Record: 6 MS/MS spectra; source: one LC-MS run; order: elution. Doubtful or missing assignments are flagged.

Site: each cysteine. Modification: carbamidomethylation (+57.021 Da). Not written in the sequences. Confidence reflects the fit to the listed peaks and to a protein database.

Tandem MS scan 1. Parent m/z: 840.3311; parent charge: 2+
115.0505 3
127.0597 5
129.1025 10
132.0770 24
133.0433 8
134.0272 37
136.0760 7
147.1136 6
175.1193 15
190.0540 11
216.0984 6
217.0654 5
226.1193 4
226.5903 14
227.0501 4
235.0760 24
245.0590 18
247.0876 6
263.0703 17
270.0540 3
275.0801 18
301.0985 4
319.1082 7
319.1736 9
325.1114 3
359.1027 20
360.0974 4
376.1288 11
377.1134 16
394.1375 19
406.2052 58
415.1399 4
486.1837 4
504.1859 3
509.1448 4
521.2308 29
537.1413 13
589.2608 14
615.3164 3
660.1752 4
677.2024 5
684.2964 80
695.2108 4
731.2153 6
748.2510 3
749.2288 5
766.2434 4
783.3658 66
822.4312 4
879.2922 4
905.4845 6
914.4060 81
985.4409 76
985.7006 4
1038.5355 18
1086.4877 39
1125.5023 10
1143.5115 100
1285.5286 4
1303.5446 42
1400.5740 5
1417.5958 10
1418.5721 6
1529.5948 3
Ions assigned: no ion series assigned
Putative peptide: no reliable match
Observed mass: 1678.648 Da

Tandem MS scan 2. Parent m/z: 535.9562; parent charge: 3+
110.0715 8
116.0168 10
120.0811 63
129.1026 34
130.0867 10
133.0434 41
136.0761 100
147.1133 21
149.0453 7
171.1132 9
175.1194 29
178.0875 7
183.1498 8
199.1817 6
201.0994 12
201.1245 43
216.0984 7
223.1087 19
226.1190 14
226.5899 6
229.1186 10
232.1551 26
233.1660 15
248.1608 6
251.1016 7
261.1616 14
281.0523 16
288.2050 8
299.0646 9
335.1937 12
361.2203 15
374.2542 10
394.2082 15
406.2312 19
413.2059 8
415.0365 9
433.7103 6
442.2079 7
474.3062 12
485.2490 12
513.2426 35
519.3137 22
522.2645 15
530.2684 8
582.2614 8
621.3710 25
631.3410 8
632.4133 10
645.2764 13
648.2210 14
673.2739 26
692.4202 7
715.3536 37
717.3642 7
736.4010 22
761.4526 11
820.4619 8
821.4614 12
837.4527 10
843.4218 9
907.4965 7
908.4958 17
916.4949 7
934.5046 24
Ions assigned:
y1: 147.1133
y2: 248.1608
y3: 335.1937
y4: 406.2312
y5: 519.3137
y7: 761.4526
b2: 216.0984
b6: 717.3642
y1-18: 129.1026
y1-17: 130.0867
F immonium: 120.0811
Putative peptide: TNKPQ[+0.9840]FQEIIASTK
Estimated probability: 60%
Alternatives: TN[+0.9840]KPQFQEIIASTK, 25%; TNKPQFQ[+0.9840]EIIASTK, 5%
Observed mass: 1604.847 Da

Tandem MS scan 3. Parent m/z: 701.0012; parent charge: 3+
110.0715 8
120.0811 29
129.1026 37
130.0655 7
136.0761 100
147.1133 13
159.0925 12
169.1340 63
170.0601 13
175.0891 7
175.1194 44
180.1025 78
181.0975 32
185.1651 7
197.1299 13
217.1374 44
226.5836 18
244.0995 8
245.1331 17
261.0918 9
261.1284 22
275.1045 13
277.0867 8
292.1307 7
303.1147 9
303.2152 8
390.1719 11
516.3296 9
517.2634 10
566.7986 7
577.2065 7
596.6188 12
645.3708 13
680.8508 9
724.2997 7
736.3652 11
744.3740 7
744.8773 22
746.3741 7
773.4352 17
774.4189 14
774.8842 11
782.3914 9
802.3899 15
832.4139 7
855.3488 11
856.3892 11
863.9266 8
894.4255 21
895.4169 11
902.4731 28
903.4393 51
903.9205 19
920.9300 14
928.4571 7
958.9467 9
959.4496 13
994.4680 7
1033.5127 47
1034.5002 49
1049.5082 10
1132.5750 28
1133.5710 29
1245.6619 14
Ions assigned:
y1: 175.1194
y2: 303.2152
y4: 516.3296
y5: 645.3708
y6: 773.4352
y7: 902.4731
y8: 1033.5127
y8^2: 517.2634
y9: 1132.5750
y9^2: 566.7986
y10: 1245.6619
y12^2: 746.3741
y13^2: 774.8842
y15^2: 920.9300
y16^2: 994.4680
b2: 261.1284
b3: 390.1719
b2-64: 197.1299
Y immonium: 136.0761
y9 M+1: 1133.5710
Putative peptide: LM[+15.9949]EYGN[+0.9840]MLVMEQENVKR
Estimated probability: 85%
Alternatives: none
Precursor mass error: +6.1 ppm | Intensity explained: 36% | Bonds covered: 14 of 16 | Observed mass: 2099.982 Da | Order taken from the database: N6-M7, N14-V15

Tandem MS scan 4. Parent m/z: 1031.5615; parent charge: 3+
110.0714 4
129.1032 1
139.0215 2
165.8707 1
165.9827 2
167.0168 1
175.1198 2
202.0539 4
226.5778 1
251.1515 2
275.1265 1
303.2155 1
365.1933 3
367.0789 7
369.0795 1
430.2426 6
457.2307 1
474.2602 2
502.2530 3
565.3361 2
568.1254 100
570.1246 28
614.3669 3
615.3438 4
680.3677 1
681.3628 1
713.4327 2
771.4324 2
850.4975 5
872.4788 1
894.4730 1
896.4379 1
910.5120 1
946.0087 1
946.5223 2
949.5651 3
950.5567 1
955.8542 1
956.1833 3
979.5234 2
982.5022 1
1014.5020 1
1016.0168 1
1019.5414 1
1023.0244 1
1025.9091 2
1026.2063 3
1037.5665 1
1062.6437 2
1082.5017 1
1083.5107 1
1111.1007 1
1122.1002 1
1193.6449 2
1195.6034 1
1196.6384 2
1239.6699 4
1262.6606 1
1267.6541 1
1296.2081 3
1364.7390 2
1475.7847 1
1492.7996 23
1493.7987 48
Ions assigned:
y1: 175.1198
y4: 430.2426
y6: 614.3669
y7: 713.4327
y8: 850.4975
y9: 949.5651
y10: 1062.6437
y20^2: 1037.5665
y21^2: 1111.1007
y24^2: 1239.6699
y25^2: 1296.2081
y26^2: 1364.7390
y27^3: 955.8542
b3: 365.1933
b4: 502.2530
b5: 615.3438
b8: 872.4788
b9: 1019.5414
b12: 1262.6606
b19^2: 1016.0168
b21^2: 1122.1002
y14-18^2: 771.4324
a4: 474.2602
H immonium: 110.0714
y27^3 M+1: 956.1833
Putative peptide: LNHHLSGLFGVSSLAW[+15.9949]TGHLVHVAIPASR
Estimated probability: 35%
Alternatives: none
Observed mass: 3091.663 Da

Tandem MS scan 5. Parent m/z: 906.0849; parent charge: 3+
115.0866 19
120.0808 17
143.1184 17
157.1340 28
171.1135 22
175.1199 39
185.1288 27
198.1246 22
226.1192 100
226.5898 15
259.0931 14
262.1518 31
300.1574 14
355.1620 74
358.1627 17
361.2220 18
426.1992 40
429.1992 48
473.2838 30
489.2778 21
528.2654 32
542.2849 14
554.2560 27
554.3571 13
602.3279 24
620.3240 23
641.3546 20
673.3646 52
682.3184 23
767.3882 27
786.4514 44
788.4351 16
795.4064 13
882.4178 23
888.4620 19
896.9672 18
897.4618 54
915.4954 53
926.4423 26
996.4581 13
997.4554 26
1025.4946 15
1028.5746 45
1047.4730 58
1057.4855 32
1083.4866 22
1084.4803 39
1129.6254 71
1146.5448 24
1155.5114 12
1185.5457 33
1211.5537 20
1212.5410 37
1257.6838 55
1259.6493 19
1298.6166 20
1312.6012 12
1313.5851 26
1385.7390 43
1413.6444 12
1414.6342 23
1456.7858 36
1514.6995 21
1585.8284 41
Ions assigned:
y1: 175.1199
y2: 262.1518
y3: 361.2220
y4: 489.2778
y5: 620.3240
y6: 767.3882
y7: 882.4178
y8: 997.4554
y9: 1084.4803
y10: 1155.5114
y11: 1212.5410
y12: 1313.5851
y13: 1414.6342
b2: 171.1135
b3: 300.1574
b4: 429.1992
b5: 528.2654
b6: 641.3546
b11-18: 1185.5457
a2: 143.1184
EEV internal: 358.1627
F immonium: 120.0808
Putative peptide: VAEEVIFGDENVTTGASN[+0.9840]DFMQVSR
Estimated probability: 95%
Alternatives: none
Precursor mass error: -0.2 ppm | Intensity explained: 30% | Bonds covered: 18 of 24 | Observed mass: 2715.233 Da | Order taken from the database: V1-A2, F7-V12

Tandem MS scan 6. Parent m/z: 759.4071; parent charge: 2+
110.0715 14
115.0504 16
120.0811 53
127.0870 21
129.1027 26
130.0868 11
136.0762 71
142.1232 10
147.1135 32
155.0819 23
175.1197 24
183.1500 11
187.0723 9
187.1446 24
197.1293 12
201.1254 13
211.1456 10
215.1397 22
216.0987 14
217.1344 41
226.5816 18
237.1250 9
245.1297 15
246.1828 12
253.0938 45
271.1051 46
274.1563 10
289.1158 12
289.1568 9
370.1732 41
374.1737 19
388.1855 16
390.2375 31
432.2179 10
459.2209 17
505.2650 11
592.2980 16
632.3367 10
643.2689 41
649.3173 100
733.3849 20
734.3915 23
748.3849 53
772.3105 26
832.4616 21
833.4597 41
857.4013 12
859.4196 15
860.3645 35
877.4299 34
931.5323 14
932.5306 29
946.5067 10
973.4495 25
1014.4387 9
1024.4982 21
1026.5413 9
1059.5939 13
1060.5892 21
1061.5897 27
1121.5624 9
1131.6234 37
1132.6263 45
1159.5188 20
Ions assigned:
y1: 175.1197
y3: 432.2179
y5: 632.3367
y6: 733.3849
y7: 832.4616
y8: 931.5323
y9: 1059.5939
b1: 115.0504
b3: 289.1158
b4: 388.1855
b5: 459.2209
b3-18: 271.1051
b4-18: 370.1732
Putative peptide: [+43.0058]-ASSVAQVVTSLQER
Estimated probability: 90%
Alternatives: none
Precursor mass error: +10.0 ppm | Intensity explained: 17% | Bonds covered: 10 of 13 | Observed mass: 1516.800 Da | Order taken from the database: S10-L11, Q12-E13

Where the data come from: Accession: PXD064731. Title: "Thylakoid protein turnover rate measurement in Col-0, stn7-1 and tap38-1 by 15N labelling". The sample was sourced from Arabidopsis thaliana. Sample details: strain: Col-0; genotype: wild type; treatment: 15N metabolic labelling. The proteins were cleaved with trypsin. Setup: Orbitrap Exploris 240, HCD.